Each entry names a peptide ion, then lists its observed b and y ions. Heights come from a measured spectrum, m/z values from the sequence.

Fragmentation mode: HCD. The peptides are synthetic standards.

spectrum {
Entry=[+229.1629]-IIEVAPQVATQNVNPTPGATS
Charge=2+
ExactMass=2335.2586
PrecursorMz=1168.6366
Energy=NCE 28
            m/z    norm. int. %             Ion
        343.254               2              b1
        432.209             100              y5
        456.338               3              b2
        533.257               4              y6
        585.381               5              b3
        630.309              37              y7
        684.449              12              b4
        744.352              21              y8
        755.486              33              b5
        843.421               2              y9
        957.464               2             y10
        980.598               7              b7
       1079.666              14              b8
       1150.703              11              b9
       1186.570               1             y12
       1251.751               6             b10
       1379.810               7             b11
       1493.853               6             b12
       1581.787               2             y16
       1592.921              16             b13
       1706.964              13             b14
       1905.064               5             b16
}

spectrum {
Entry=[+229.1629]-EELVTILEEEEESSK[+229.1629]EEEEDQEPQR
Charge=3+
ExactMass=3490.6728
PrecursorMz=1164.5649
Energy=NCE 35
            m/z    norm. int. %             Ion
        175.119              20              y1
        303.178               2              y2
        359.213              26              b1
        400.230              67              y3
        488.255              54              b2
        529.273               9              y4
        601.339              60              b3
        657.331             100              y5
        700.408              60              b4
        772.358              19              y6
        801.456              51              b5
        823.397               8           y11++
        866.913              10           y12++
        901.401              17              y7
        910.429              24           y13++
        914.540              36              b6
        974.950              16           y14++
       1027.624              25              b7
       1030.444              18              y8
       1039.472              13           y15++
       1102.583               9           b15++
       1103.993              12           y16++
       1156.666              18              b8
       1167.104              10           b16++
       1168.514              13           y17++
       1231.625              11           b17++
       1233.036               9           y18++
       1285.709              10              b9
       1288.529              12             y10
       1289.578              23           y19++
       1296.147               8           b18++
       1346.120               9           y20++
       1360.668               7           b19++
       1396.643              20           y21++
       1414.751               7             b10
       1418.182              30           b20++
       1446.178               9           y22++
       1482.211               5           b21++
       1502.720               7           y23++
       1543.794               5             b11
       1546.732              12           b22++
       1567.241               6           y24++
       1645.787               3             y11
       1659.288               8           b24++
       1672.837               4             b12
       1732.819               4             y12
       1819.851               2             y13
}

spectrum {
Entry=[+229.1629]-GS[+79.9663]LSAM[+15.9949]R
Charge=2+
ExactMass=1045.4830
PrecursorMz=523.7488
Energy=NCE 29
            m/z    norm. int. %             Ion
        175.119             100              y1
        287.192              10              b1
        322.154              61              y2
        393.191              22              y3
        454.190              63              b2
        480.223              36              y4
        593.308              76              y5
        654.306              17              b4
        725.343              24              b5
        872.379              22              b6
}

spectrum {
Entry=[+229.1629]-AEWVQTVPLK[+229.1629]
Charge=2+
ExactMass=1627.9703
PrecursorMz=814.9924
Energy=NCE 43
            m/z    norm. int. %             Ion
        301.207              29              b1
        376.276              62              y1
        430.250              85              b2
        489.360              14              y2
        586.413             100              y3
        616.329              54              b3
        685.481               9              y4
        715.398              34              b4
        786.529               5              y5
        843.456              27              b5
        914.587               3              y6
        944.504              18              b6
       1013.656               2              y7
       1043.572               5              b7
       1199.735               1              y8
}

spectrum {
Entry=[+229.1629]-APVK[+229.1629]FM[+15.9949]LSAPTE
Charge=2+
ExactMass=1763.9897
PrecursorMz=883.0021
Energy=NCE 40
            m/z    norm. int. %             Ion
        148.060               5              y1
        249.108              52              y2
        301.207             100              b1
        346.161              61              y3
        398.260               9              b2
        417.198               7              y4
        497.328              15              b3
        574.849              22            b6++
        631.391              10            b7++
        674.907              18            b8++
        710.425               3            b9++
        854.586              14              b4
       1001.655               9              b5
       1148.690               2              b6
       1261.774               1              b7
}

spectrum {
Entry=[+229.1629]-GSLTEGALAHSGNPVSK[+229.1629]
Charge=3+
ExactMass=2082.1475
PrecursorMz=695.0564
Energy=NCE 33
            m/z    norm. int. %             Ion
        287.192               3              b1
        330.218               3            y4++
        374.224               4              b2
        376.276              33              y1
        463.308              33              y2
        487.308               4              b3
        527.796              37            y8++
        562.376              13              y3
        563.314              14            y9++
        583.822              42           b10++
        588.355               7              b4
        619.856               7           y10++
        627.338              38           b11++
        655.849              18           b12++
        659.429             100              y4
        712.870              74           b13++
        717.398              11              b5
        761.397              13           b14++
        773.472              12              y5
        774.419              16              b6
        830.493              47              y6
        845.457              59              b7
        854.447               8           b16++
        917.525              63              y7
        958.541              41              b8
       1029.578              77              b9
       1054.584              18              y8
}

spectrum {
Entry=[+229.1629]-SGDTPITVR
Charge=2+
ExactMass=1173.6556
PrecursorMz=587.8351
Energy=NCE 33
            m/z    norm. int. %             Ion
        175.119              49              y1
        274.187               5              y2
        317.202               8              b1
        374.224               3              b2
        375.235               3              y3
        489.251             100              b3
        585.372              11              y5
        590.298              34              b4
        686.420              77              y6
        800.435              19              b6
        801.446               8              y7
        858.468               8              y8
        901.483              15              b7
       1000.551               9              b8
}

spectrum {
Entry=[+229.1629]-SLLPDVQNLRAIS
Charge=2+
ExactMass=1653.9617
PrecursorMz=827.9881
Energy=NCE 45
            m/z    norm. int. %             Ion
        219.134               1              y2
        317.202             100              b1
        430.286              75              b2
        446.272               5              y4
        543.370              50              b3
        559.356               4              y5
        673.399               2              y6
        755.450              36              b5
        801.458               2              y7
        854.518               7              b6
        900.526              20              y8
        982.577               2              b7
       1015.553               2              y9
       1096.620               2              b8
       1112.606               8             y10
       1225.690               1             y11
}

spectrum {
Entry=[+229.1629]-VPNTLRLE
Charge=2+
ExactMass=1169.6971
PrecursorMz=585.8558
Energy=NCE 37
            m/z    norm. int. %             Ion
        148.060               3              y1
        261.145               6              y2
        329.239              72              b1
        417.246               3              y3
        421.740               3            y7++
        455.787              34            b6++
        512.329               6            b7++
        530.330               4              y4
        540.334               8              b3
        631.377               3              y5
        641.382              18              b4
        745.420               4              y6
        754.466               6              b5
        842.473             100              y7
}